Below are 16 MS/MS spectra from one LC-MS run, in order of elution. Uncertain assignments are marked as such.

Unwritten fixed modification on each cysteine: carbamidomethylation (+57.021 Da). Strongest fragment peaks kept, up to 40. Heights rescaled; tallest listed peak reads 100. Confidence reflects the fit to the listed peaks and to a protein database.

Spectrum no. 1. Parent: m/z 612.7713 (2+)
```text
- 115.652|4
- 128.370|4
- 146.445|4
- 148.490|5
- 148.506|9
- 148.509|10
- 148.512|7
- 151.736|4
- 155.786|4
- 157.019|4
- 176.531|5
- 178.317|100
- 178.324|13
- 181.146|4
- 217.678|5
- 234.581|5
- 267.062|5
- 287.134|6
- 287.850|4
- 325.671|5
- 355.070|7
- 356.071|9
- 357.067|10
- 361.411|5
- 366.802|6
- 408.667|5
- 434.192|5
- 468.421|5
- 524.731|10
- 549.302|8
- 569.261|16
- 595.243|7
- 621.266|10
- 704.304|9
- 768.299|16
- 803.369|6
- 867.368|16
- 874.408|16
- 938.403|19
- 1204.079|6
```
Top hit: ASQAVM[+15.9949]QCGEK
Reliability: fairly high
Bond coverage: 4 of 10 | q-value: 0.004 | Observed mass: 1223.528 Da | Residues the ladder does not order: A1-Q3, Q7-K11
Identified fragments:
* 938.403 = y8
* 874.408 = y8-CH4SO
* 867.368 = y7
* 768.299 = y6
* 621.266 = y5
* 524.731 = y9-H2O++
* 704.304 = y6-CH4SO
* 287.134 = b3
* 803.369 = y7-CH4SO
* 434.192 = y7++

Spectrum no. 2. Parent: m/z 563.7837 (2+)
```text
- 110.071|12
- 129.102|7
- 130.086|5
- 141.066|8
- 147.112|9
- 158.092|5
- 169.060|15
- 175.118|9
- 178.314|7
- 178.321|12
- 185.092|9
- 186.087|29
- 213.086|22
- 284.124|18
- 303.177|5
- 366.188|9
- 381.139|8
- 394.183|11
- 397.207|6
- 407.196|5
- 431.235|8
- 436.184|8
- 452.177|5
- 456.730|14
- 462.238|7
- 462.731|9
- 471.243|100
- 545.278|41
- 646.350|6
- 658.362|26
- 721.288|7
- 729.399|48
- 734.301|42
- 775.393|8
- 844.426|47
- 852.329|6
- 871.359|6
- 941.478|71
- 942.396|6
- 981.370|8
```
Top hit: ANPDALNQQR
Reliability: high
Bond coverage: 8 of 9 | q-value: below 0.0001 | Observed mass: 1125.553 Da | Residues the ladder does not order: A1-N2
Identified fragments:
* 471.243 = y8++
* 941.478 = y8
* 729.399 = y6
* 844.426 = y7
* 545.278 = y4
* 186.087 = b2
* 658.362 = y5
* 213.086 = internal PD
* 284.124 = internal PDA
* 169.060 = b2-NH3
* 462.731 = y8-NH3++
* 175.118 = y1
* 185.092 = internal PD-CO
* 431.235 = y3
* 381.139 = b4-NH3
* 462.238 = y8-H2O++
* 397.207 = internal PDAL
* 303.177 = y2
* 452.177 = b5-NH3
* 158.092 = a2

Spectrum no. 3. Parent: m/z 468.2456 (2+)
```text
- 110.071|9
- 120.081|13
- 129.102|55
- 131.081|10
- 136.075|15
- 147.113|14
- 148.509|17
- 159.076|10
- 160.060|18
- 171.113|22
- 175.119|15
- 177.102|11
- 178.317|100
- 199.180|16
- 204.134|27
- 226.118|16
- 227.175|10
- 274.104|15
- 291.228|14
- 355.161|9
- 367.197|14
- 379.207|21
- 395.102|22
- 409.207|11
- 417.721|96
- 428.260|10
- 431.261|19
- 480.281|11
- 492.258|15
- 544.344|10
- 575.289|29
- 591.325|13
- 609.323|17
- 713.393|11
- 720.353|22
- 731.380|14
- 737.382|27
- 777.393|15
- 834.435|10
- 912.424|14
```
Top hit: TPQELYGK
Reliability: high
Bond coverage: 7 of 7 | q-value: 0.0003 | Observed mass: 934.477 Da | Residues the ladder does not order: none
Identified fragments:
* 417.721 = y7++
* 129.102 = y1-H2O
* 737.382 = y6
* 204.134 = y2
* 720.353 = y6-NH3
* 171.113 = a2
* 609.323 = y5
* 136.075 = imm. Y
* 367.197 = y3
* 147.113 = y1
* 409.207 = y7-NH3++
* 480.281 = y4
* 834.435 = y7
* 355.161 = internal PQE

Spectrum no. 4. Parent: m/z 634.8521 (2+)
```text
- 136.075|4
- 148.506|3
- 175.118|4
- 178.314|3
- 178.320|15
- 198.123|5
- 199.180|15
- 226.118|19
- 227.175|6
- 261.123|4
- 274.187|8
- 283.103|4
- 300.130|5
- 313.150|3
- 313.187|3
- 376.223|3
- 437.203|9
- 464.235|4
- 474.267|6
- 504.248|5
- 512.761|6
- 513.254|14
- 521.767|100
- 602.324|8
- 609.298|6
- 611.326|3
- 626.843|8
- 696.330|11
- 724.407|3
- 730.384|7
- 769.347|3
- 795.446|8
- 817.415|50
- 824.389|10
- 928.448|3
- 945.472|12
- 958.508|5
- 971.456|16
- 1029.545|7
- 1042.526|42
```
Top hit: LLPQSQQAEVR
Reliability: high
Bond coverage: 8 of 10 | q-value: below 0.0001 | Observed mass: 1267.690 Da | Residues the ladder does not order: A8-E9
Identified fragments:
* 521.767 = y9++
* 817.415 = y7
* 1042.526 = y9
* 226.118 = internal PQ
* 199.180 = a2
* 513.254 = y9-NH3++
* 945.472 = y8
* 602.324 = y5
* 274.187 = y2
* 730.384 = y6
* 227.175 = b2
* 512.761 = y9-H2O++
* 474.267 = y4
* 198.123 = internal PQ-CO
* 464.235 = y8-H2O++
* 175.118 = y1
* 313.150 = internal PQS
* 928.448 = y8-NH3
Probable co-eluting peptide: QLAYAINNVHK (2+), giving b3 313.187, y5 611.326, y6 724.407, y7 795.446, y8 958.508, y9 1029.545

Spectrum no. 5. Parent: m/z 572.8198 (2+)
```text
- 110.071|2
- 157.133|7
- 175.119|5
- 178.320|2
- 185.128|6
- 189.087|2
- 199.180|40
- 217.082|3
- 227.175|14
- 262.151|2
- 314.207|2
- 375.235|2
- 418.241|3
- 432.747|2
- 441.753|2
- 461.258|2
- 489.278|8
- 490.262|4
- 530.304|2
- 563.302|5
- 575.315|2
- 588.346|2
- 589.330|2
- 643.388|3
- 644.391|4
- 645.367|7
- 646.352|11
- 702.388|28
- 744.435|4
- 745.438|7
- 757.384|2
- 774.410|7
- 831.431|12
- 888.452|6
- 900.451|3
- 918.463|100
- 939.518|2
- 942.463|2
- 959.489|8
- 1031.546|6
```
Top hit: IISEGGVASGVR
Reliability: low
Lower-ranked matches: ILSEGGVASGVR (low)
I/L variants: identical fragment masses.
Observed mass: 1143.625 Da
Identified fragments (first sequence):
* 918.463 = y10
* 199.180 = a2
* 702.388 = y8
* 227.175 = b2
* 831.431 = y9
* 489.278 = y5
* 645.367 = y7
* 1031.546 = y11
* 175.119 = y1
* 217.082 = internal SE
* 418.241 = y4
* 900.451 = y10-H2O
* 588.346 = y6
* 314.207 = b3
* 189.087 = internal SE-CO

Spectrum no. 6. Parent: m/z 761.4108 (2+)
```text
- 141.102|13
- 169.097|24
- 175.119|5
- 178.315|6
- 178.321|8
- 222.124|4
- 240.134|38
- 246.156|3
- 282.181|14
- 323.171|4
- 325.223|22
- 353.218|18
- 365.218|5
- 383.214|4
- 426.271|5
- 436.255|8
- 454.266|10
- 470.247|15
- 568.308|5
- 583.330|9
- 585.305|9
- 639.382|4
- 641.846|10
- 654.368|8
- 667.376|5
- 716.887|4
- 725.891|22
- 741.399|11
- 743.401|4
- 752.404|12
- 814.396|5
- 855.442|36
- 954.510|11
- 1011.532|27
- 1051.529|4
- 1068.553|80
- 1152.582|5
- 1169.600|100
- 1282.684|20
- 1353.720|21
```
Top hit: APALTGGVNSAISHAR
Reliability: high
Bond coverage: 15 of 15 | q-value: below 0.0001 | Observed mass: 1520.807 Da | Residues the ladder does not order: none
Identified fragments:
* 1169.600 = y12
* 1068.553 = y11
* 240.134 = b3
* 855.442 = y8
* 1011.532 = y10
* 169.097 = b2
* 725.891 = y15++
* 325.223 = a4
* 1353.720 = y14
* 1282.684 = y13
* 353.218 = b4
* 470.247 = y4
* 282.181 = internal PAL
* 141.102 = a2
* 752.404 = p-H2O++
* 954.510 = y9
* 741.399 = y7
* 454.266 = b5
* 641.846 = y13++
* 585.305 = y12++
* 583.330 = y5
* 436.255 = b5-H2O
* 654.368 = y6
* 426.271 = a5
* 667.376 = b8
* 175.119 = y1
* 1152.582 = y12-NH3
* 568.308 = b7
* 383.214 = y3
* 716.887 = y15-H2O++
* 639.382 = a8
* 222.124 = b3-H2O
* 1051.529 = y11-NH3
* 246.156 = y2

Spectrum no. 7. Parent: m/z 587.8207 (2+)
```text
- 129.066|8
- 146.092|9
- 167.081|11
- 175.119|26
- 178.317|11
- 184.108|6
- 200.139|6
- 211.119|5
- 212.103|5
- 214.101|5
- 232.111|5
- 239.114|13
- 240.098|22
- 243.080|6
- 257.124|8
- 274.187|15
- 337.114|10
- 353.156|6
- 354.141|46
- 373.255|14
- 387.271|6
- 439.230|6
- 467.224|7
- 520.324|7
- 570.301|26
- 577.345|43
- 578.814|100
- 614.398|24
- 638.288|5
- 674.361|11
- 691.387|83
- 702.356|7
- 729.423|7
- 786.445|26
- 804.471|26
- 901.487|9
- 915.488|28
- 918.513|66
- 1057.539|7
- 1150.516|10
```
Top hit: QQNLNGFVVR
Reliability: high
Bond coverage: 8 of 9 | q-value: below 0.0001 | Observed mass: 1173.627 Da | Residues the ladder does not order: none
Identified fragments:
* 578.814 = p-H2O++
* 691.387 = y6
* 918.513 = y8
* 354.141 = b3-NH3
* 577.345 = y5
* 175.119 = y1
* 804.471 = y7
* 240.098 = b2-NH3
* 274.187 = y2
* 373.255 = y3
* 239.114 = b2-H2O
* 674.361 = y6-NH3
* 901.487 = y8-NH3
* 257.124 = b2
* 467.224 = b4-NH3
* 520.324 = y4
* 353.156 = b3-H2O
* 638.288 = b6-NH3
Probable co-eluting peptide: QMEGDGGLLVR (2+), giving y3 387.271, y6 614.398, y7 729.423, y8 786.445, y9 915.488

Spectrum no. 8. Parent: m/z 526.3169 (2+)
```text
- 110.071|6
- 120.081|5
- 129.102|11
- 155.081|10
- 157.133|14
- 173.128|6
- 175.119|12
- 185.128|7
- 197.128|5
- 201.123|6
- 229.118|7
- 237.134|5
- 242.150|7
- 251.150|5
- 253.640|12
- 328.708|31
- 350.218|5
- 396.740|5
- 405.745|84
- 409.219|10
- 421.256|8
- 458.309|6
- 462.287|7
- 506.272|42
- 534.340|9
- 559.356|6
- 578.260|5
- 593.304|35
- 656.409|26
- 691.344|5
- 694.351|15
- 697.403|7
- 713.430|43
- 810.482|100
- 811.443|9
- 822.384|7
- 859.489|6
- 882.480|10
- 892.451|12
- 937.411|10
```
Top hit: GALPGPTVALR
Reliability: high
Bond coverage: 7 of 10 | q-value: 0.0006 | Observed mass: 1050.619 Da | Residues the ladder does not order: G1-A2, V8-L10
Identified fragments:
* 810.482 = y8
* 405.745 = y8++
* 713.430 = y7
* 328.708 = y6++
* 656.409 = y6
* 157.133 = internal AL-CO
* 175.119 = y1
* 155.081 = internal PG
* 185.128 = internal AL
* 242.150 = b3
* 462.287 = y9++
* 559.356 = y5
* 173.128 = internal TV-CO
* 201.123 = internal TV
* 458.309 = y4
* 396.740 = y8-H2O++

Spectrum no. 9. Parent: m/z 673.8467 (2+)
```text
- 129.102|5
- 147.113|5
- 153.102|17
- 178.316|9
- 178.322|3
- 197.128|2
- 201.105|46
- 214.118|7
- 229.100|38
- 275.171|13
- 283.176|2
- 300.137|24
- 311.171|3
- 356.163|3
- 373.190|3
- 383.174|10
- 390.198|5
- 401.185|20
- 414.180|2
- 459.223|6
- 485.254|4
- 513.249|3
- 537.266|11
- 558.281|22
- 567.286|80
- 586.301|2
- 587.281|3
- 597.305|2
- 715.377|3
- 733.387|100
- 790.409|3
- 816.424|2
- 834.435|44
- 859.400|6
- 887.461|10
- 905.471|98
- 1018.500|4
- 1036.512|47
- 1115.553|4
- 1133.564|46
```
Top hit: GGVPMATPVFDGAK
Reliability: fairly high
Bond coverage: 9 of 13 | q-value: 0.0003 | Observed mass: 1345.679 Da | Residues the ladder does not order: G1-V3, P8-V9, G12-A13
Identified fragments:
* 733.387 = y7
* 905.471 = y9
* 567.286 = y11++
* 1036.512 = y10
* 1133.564 = y11
* 201.105 = internal PM-CO
* 834.435 = y8
* 229.100 = internal PM
* 300.137 = internal PMA
* 558.281 = y11-H2O++
* 401.185 = internal PMAT
* 275.171 = y3
* 537.266 = y5
* 887.461 = y9-H2O
* 214.118 = b3
* 459.223 = internal PVFD
* 390.198 = y4
* 147.113 = y1
* 129.102 = y1-H2O
* 1115.553 = y11-H2O
* 485.254 = a6
* 1018.500 = y10-H2O
* 587.281 = internal PVFDGA
* 311.171 = b4
* 715.377 = y7-H2O
* 513.249 = b6
* 597.305 = internal PMATPV
* 197.128 = internal VP
* 283.176 = a4
* 816.424 = y8-H2O

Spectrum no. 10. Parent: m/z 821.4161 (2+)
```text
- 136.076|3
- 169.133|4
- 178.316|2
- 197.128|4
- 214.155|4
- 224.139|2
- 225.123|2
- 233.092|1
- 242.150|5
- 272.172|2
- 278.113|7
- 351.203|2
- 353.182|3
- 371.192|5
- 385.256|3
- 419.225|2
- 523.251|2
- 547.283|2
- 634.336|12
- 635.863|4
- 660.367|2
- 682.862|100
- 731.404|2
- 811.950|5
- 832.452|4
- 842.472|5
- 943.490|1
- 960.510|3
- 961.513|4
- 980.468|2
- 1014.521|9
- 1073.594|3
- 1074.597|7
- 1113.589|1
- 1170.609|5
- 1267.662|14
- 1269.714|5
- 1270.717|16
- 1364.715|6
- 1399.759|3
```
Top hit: YNPPGVGDSQLELPR
Reliability: high
Bond coverage: 8 of 14 | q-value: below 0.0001 | Observed mass: 1640.818 Da | Residues the ladder does not order: Y1-N2, G7-D8, S9-E12, P14-R15
Identified fragments:
* 682.862 = y13++
* 1267.662 = y12
* 634.336 = y12++
* 1014.521 = y9
* 278.113 = b2
* 1364.715 = y13
* 1170.609 = y11
* 842.472 = y7
* 385.256 = y3
* 136.076 = imm. Y
* 272.172 = y2
* 523.251 = internal PPGVGD
* 351.203 = internal PPGV
* 1113.589 = y10
Probable co-eluting peptide: QLEPVLQTAIQSANK (2+), giving b2 242.150, b3 371.192, y4 419.225, y5 547.283, y6 660.367, y7 731.404, y8 832.452, y9 960.510, y10 1073.594, y12 1269.714

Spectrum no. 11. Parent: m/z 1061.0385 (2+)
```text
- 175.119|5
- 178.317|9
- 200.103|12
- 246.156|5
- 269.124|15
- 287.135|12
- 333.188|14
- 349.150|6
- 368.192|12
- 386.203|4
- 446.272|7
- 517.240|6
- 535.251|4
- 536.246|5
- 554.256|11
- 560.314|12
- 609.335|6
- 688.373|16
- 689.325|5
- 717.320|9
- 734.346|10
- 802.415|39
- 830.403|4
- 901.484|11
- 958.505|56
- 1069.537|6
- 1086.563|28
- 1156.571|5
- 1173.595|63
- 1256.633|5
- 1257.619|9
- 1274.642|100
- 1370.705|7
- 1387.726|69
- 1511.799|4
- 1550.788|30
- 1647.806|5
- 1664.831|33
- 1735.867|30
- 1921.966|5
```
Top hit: AQSVANYLTSQGVNGANLSAR
Reliability: high
Bond coverage: 18 of 20 | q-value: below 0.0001 | Observed mass: 2120.062 Da | Residues the ladder does not order: A1-Q2, G15-A16
Identified fragments:
* 1274.642 = y13
* 1387.726 = y14
* 1173.595 = y12
* 958.505 = y10
* 802.415 = y8
* 1664.831 = y16
* 1735.867 = y17
* 1550.788 = y15
* 1086.563 = y11
* 688.373 = y7
* 269.124 = b3-H2O
* 333.188 = y3
* 368.192 = b4-H2O
* 200.103 = b2
* 560.314 = y5
* 287.135 = b3
* 554.256 = b6-NH3
* 901.484 = y9
* 734.346 = b7
* 717.320 = b7-NH3
* 1257.619 = y13-NH3
* 1370.705 = y14-NH3
* 446.272 = y4
* 349.150 = internal ANY
* 1069.537 = y11-NH3
* 1156.571 = y12-NH3
* 1647.806 = y16-NH3
* 1921.966 = y19
* 1256.633 = y13-H2O
* 175.119 = y1
* 246.156 = y2
* 830.403 = b8-NH3
* 386.203 = b4

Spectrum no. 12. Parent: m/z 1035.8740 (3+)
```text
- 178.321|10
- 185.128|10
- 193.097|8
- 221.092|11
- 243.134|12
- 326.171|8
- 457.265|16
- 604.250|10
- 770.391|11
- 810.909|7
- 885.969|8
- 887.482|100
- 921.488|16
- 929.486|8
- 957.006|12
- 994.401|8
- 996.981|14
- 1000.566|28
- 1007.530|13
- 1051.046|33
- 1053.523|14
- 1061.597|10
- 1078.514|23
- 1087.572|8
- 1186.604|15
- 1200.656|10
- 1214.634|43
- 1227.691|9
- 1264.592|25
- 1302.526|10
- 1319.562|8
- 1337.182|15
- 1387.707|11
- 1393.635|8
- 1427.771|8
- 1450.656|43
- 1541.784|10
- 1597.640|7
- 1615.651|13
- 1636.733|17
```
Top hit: IAFTGSTPVGSHIMHAAAENIIPSTVELGGK
Reliability: fairly high
Bond coverage: 9 of 30 | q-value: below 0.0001 | Observed mass: 3104.600 Da | Residues the ladder does not order: I1-A2, G5-T7, P8-A17, A18-E19, P23-K31
Identified fragments:
* 887.482 = y9
* 1214.634 = y24++
* 1000.566 = y10
* 1337.182 = y27++
* 996.981 = b20++
* 1053.523 = b21++
* 1387.707 = y28++
* 185.128 = b2
* 1227.691 = y12
* 1427.771 = y14

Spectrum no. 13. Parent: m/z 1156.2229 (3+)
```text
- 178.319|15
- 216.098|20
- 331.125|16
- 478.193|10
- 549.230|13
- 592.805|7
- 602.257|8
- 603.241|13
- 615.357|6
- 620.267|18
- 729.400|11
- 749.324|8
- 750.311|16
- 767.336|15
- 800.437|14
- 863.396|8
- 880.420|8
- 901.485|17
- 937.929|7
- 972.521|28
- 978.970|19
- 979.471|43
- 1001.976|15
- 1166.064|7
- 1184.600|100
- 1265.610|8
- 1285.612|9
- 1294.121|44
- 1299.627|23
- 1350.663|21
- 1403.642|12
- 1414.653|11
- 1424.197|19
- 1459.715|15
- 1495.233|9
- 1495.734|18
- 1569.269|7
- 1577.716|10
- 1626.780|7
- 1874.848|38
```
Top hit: NTDFAAFIGAQSLQKPAEYDDPDATANANLAAR
Reliability: high
Bond coverage: 20 of 32 | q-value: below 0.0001 | Observed mass: 3465.647 Da | Residues the ladder does not order: N1-T2, A10-Q11, S12-Q14, P16-E18, P22-D23, A28-R33
Identified fragments:
* 1184.600 = y12
* 1294.121 = y25++
* 1874.848 = y18
* 972.521 = y10
* 1299.627 = y13
* 1350.663 = y26++
* 216.098 = b2
* 1424.197 = y27++
* 1495.734 = y29++ isotope
* 620.267 = b6
* 901.485 = y9
* 750.311 = b7-NH3
* 331.125 = b3
* 1001.976 = y19++
* 767.336 = b7
* 1459.715 = y28++
* 800.437 = y8
* 603.241 = b6-NH3
* 549.230 = b5
* 1414.653 = y14
* 729.400 = y7
* 1577.716 = y15
* 478.193 = b4
* 1495.233 = y29++
* 1285.612 = y25-NH3++
* 602.257 = b6-H2O
* 880.420 = b8
* 863.396 = b8-NH3
* 749.324 = b7-H2O
* 1265.610 = y24++
* 1166.064 = y22++
* 937.929 = y18++
* 592.805 = y12++
* 615.357 = y6

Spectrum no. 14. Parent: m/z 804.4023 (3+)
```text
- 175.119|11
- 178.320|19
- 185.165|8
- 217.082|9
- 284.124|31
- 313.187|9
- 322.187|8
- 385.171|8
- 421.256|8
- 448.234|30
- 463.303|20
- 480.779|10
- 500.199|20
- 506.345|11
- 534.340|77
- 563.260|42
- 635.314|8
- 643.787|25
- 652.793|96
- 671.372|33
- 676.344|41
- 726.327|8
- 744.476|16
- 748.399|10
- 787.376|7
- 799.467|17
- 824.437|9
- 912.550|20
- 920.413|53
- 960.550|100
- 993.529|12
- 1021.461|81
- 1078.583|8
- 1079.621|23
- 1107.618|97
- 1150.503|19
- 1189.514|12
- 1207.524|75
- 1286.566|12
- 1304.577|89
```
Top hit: LVIHAPLTDFPGETDEIDCLR
Reliability: high
Bond coverage: 13 of 20 | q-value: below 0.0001 | Observed mass: 2410.185 Da | Residues the ladder does not order: L1-H4, P6-L7, T8-D9, D15-E16, C19-L20
Identified fragments:
* 960.550 = b9
* 1107.618 = b10
* 652.793 = y11++
* 1304.577 = y11
* 1021.461 = y8
* 534.340 = b5
* 1207.524 = y10
* 920.413 = y7
* 563.260 = y4
* 676.344 = y5
* 284.124 = internal PGE
* 448.234 = y3
* 643.787 = y11-H2O++
* 1079.621 = a10
* 463.303 = b4
* 500.199 = internal PGETD
* 1150.503 = y9
* 744.476 = b7
* 1189.514 = y10-H2O
* 1286.566 = y11-H2O
* 506.345 = a5
* 175.119 = y1
* 480.779 = b9++
* 217.082 = internal TD
* 185.165 = a2
* 385.171 = internal PGET
* 726.327 = y12++
* 421.256 = internal VIHA
* 322.187 = internal IHA
* 787.376 = y6-H2O

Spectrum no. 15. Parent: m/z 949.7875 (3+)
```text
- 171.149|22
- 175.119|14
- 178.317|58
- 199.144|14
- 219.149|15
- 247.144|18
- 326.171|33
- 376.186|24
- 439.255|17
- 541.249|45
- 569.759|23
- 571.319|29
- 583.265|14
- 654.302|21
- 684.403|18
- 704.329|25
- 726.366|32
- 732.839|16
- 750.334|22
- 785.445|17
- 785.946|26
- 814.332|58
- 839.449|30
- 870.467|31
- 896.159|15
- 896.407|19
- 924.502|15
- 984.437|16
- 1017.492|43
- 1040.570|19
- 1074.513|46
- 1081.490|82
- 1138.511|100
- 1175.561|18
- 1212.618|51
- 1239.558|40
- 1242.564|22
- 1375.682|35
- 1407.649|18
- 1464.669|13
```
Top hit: VIPLDLSDALGCEGPATGPGLCANFM[+15.9949]R
Reliability: fairly high
Bond coverage: 11 of 26 | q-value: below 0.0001 | Observed mass: 2846.341 Da | Residues the ladder does not order: V1-A9, L10-E13, P15-A16, G20-L21, N24-M26
Identified fragments:
* 1138.511 = y10
* 1081.490 = y9
* 814.332 = y6
* 1074.513 = y10-CH4SO
* 541.249 = y9++
* 1017.492 = y9-CH4SO
* 1239.558 = y11
* 326.171 = internal PLD
* 704.329 = y13++
* 569.759 = y10++
* 750.334 = y6-CH4SO
* 654.302 = y5
* 1407.649 = y13
* 1175.561 = y11-CH4SO
* 439.255 = internal IPLD
* 732.839 = y14++
* 984.437 = y8
* 924.502 = b9
* 175.119 = y1
* 583.265 = y4
* 1464.669 = y14

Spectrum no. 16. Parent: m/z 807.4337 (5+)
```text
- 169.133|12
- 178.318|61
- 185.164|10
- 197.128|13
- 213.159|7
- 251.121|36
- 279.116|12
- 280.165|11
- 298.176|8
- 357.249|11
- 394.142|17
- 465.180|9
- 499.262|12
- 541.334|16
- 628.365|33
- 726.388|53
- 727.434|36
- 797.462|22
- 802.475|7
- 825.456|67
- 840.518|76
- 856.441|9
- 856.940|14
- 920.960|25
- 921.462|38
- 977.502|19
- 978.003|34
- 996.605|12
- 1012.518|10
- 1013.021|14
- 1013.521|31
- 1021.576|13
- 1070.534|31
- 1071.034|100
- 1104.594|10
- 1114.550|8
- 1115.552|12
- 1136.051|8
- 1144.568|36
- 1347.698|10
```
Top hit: RGLGDLNVPVTFAGVTFRPGEYIYADNNGVIVSPSPLK
Reliability: fairly high
Bond coverage: 11 of 37 | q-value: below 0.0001 | Observed mass: 4032.132 Da | Residues the ladder does not order: R1-D5, L6-N7, P9-V10, T11-A25, D26-N28, G29-V30, P34-S35, P36-K38
Identified fragments:
* 840.518 = y8
* 825.456 = b8
* 726.388 = b7
* 727.434 = y7
* 628.365 = y6
* 797.462 = a8
* 541.334 = y5
* 1021.576 = b10
* 499.262 = b5
* 996.605 = y10
* 280.165 = internal PVT-H2O
* 357.249 = y3
* 1347.698 = b25++
* 298.176 = internal PVT

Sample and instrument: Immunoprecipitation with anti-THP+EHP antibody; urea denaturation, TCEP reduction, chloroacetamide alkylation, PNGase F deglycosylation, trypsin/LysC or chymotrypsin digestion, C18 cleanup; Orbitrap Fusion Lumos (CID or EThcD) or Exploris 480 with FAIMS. Conditions of this sample: organism: Homo sapiens; method: Orbitrap Fusion Lumos, trypsin digest, EThcD. The proteins had been digested by trypsin. Fragmentation by HCD.